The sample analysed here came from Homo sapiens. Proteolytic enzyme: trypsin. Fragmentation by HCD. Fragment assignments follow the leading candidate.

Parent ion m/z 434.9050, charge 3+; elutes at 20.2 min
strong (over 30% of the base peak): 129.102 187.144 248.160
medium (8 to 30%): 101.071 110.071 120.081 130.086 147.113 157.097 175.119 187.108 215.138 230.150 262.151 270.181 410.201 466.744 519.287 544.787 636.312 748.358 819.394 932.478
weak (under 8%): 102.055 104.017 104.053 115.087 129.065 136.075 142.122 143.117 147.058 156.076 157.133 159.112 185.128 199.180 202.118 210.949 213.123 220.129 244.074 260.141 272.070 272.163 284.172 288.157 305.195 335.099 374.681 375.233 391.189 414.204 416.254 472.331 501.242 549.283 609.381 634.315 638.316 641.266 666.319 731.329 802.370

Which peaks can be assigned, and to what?
m/z 102.06: immonium E
m/z 129.10: int GV-28
m/z 157.10: int GV
m/z 157.13: int IA-28
m/z 175.12: y1
m/z 185.13: int IA
m/z 187.14: a2
m/z 215.14: b2
m/z 262.15: y2
m/z 270.18: int LGV
m/z 272.16: b3
m/z 374.68: y6^2
m/z 391.19: y3
m/z 410.20: y7^2
m/z 466.74: y8^2
m/z 519.29: y4
m/z 544.79: y10^2
m/z 634.32: y5
m/z 731.33: y6-17
m/z 748.36: y6
m/z 802.37: y7-17
m/z 819.39: y7
m/z 932.48: y8

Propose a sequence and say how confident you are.
TLGVIANDKESR [very strong, 99%]

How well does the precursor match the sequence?
The calculated value is m/z 434.9053, and the resulting error is -0.6 ppm.